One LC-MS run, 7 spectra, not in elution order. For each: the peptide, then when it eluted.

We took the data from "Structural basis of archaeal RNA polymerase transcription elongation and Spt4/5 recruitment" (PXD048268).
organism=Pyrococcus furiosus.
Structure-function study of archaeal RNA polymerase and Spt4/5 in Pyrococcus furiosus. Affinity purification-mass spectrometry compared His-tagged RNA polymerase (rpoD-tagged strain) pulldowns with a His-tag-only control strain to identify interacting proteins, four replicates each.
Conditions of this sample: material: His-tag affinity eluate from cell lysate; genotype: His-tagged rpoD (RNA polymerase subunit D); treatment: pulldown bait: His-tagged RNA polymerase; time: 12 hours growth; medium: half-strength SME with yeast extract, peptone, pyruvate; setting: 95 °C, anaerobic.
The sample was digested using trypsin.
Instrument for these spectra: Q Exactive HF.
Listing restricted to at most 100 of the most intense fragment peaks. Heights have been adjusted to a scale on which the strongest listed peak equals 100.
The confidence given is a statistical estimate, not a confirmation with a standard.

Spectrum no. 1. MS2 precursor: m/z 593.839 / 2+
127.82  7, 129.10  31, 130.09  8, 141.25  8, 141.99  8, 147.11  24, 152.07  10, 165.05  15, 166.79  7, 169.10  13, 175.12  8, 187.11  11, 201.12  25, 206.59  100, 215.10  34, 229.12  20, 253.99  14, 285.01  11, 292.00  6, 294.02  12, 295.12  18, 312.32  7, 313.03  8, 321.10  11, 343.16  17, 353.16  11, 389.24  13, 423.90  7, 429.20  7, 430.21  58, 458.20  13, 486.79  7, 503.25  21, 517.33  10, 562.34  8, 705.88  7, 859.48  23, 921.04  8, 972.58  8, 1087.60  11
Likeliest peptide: VDIDNIKLEK (confidence 99%)
Fragment assignments:
  147.11 y1
  389.24 y3
  517.33 y4
  859.48 y7
  972.58 y8
  486.79 y8++
  1087.60 y9
  215.10 b2
  129.10 y1-H2O
  130.09 y1-NH3
  187.11 a2
  343.16 internal IDN
Elution time: 28.4 minutes

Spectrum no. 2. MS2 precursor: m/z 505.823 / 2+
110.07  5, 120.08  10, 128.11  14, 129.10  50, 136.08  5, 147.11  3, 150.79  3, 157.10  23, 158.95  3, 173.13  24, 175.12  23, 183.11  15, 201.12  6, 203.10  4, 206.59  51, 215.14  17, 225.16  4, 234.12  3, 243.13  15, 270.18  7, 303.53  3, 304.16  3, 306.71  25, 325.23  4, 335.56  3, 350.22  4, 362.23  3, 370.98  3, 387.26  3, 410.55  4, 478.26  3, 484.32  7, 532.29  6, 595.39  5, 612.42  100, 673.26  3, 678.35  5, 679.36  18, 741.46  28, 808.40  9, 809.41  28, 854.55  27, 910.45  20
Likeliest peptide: GVIEPLRVK (confidence 99%)
Fragment assignments:
  147.11 y1
  612.42 y5
  306.71 y5++
  741.46 y6
  854.55 y7
  157.10 b2
  270.18 b3
  595.39 y5-NH3
  362.23 y6-H2O++
  478.26 b5-H2O
  129.10 a2
  215.14 internal IE-CO
  243.13 internal IE
Elution time: 26.3 minutes

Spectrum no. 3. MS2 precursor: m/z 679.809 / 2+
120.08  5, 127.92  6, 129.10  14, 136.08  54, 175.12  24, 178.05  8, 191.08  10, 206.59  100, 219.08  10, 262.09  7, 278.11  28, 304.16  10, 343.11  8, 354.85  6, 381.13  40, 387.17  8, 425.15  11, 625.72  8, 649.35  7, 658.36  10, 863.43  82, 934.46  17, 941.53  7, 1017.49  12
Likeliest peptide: YNM(+15.99)APFSVEER (confidence 99%)
Fragment assignments:
  175.12 y1
  304.16 y2
  863.43 y7
  934.46 y8
  278.11 b2
  425.15 b3
  262.09 internal NM(+15.99)
  120.08 Imm-F
  136.08 Imm-Y
Elution time: 27.9 minutes

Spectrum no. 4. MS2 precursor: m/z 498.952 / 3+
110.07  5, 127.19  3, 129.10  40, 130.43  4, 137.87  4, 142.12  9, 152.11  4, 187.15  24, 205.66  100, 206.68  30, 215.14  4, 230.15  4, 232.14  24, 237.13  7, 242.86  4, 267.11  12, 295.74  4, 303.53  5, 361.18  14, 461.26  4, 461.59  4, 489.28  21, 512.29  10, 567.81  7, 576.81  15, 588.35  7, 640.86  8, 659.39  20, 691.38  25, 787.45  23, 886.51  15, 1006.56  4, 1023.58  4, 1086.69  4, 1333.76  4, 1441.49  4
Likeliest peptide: LTKEHVQAVKEGR (confidence 99%)
Fragment assignments:
  232.14 y2
  361.18 y3
  489.28 y4
  588.35 y5
  659.39 y6
  787.45 y7
  886.51 y8
  1023.58 y9
  512.29 y9++
  576.81 y10++
  640.86 y11++
  691.38 y12++
  215.14 b2
  1006.56 b9
  567.81 y10-H2O++
  187.15 a2
  230.15 internal TK
  237.13 internal HV
  267.11 internal EH
  110.07 Imm-H
Elution time: 12.7 minutes

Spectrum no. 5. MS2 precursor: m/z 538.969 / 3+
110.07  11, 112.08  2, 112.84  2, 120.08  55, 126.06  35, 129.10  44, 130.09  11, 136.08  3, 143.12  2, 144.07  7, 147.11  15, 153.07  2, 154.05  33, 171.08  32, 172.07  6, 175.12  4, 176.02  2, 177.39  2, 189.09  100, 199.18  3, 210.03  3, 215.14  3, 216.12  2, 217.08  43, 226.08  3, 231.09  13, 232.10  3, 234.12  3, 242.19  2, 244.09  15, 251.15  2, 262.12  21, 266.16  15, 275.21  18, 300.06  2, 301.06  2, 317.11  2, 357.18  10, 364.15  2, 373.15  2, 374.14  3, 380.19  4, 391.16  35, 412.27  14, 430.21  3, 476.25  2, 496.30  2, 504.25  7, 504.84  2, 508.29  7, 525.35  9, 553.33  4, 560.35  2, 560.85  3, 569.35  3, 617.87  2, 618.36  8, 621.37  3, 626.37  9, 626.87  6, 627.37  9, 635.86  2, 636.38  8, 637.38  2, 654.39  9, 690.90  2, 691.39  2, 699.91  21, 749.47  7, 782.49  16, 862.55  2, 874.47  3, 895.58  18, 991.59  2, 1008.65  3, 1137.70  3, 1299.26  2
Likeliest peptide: SEFNEIIKEIHKK (confidence 99%)
Fragment assignments:
  147.11 y1
  275.21 y2
  412.27 y3
  525.35 y4
  654.39 y5
  782.49 y6
  895.58 y7
  1008.65 y8
  504.84 y8++
  1137.70 y9
  569.35 y9++
  626.37 y10++
  699.91 y11++
  217.08 b2
  364.15 b3
  129.10 y1-H2O
  130.09 y1-NH3
  636.38 y5-H2O
  637.38 y5-NH3
  560.35 y9-H2O++
  560.85 y9-NH3++
  617.87 y10-NH3++
  690.90 y11-H2O++
  691.39 y11-NH3++
  189.09 a2
  226.08 internal NE-H2O
  234.12 internal FN-CO
  242.19 internal IK
  244.09 internal NE
  251.15 internal IH
  262.12 internal FN
  266.16 internal HK
  357.18 internal NEI
  373.15 internal EFN-H2O
  380.19 internal EIH
  391.16 internal EFN
  504.25 internal FNEI
  110.07 Imm-H
  120.08 Imm-F
Elution time: 30.8 minutes

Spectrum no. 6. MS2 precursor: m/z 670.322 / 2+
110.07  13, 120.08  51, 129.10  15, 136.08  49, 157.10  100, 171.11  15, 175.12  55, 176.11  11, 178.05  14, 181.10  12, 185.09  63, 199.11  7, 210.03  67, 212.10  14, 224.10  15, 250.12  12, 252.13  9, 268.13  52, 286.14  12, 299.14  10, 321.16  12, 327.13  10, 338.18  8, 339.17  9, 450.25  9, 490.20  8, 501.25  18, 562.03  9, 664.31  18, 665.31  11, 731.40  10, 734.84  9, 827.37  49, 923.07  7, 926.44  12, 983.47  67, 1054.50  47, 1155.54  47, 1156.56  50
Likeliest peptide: SPTAGVYYYYR (confidence 99%)
Fragment assignments:
  175.12 y1
  338.18 y2
  501.25 y3
  664.31 y4
  827.37 y5
  926.44 y6
  983.47 y7
  1054.50 y8
  1155.54 y9
  185.09 b2
  286.14 b3
  321.16 y2-NH3
  268.13 b3-H2O
  339.17 b4-H2O
  157.10 a2
  171.11 internal PT-CO
  181.10 internal PT-H2O
  199.11 internal PT
  490.20 internal YYY
  136.08 Imm-Y
Elution time: 30.7 minutes

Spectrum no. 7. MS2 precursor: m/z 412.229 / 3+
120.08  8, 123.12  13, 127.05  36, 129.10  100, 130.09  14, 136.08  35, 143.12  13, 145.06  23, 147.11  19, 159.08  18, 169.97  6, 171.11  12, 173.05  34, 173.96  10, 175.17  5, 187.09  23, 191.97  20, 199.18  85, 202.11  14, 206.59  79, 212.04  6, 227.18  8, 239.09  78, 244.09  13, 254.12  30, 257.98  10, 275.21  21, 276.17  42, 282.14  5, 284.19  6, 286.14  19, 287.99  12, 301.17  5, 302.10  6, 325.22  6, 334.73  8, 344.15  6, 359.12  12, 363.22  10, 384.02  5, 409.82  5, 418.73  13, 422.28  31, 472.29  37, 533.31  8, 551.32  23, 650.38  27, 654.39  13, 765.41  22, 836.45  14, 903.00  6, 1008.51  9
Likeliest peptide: LLGDADVEFKK (confidence 99%)
Fragment assignments:
  147.11 y1
  275.21 y2
  422.28 y3
  551.32 y4
  650.38 y5
  765.41 y6
  836.45 y7
  418.73 y7++
  1008.51 y9
  227.18 b2
  129.10 y1-H2O
  130.09 y1-NH3
  533.31 y4-H2O
  199.18 a2
  244.09 internal GDA
  286.14 internal LGD
  302.10 internal DAD
  359.12 internal GDAD
  120.08 Imm-F
Elution time: 27.5 minutes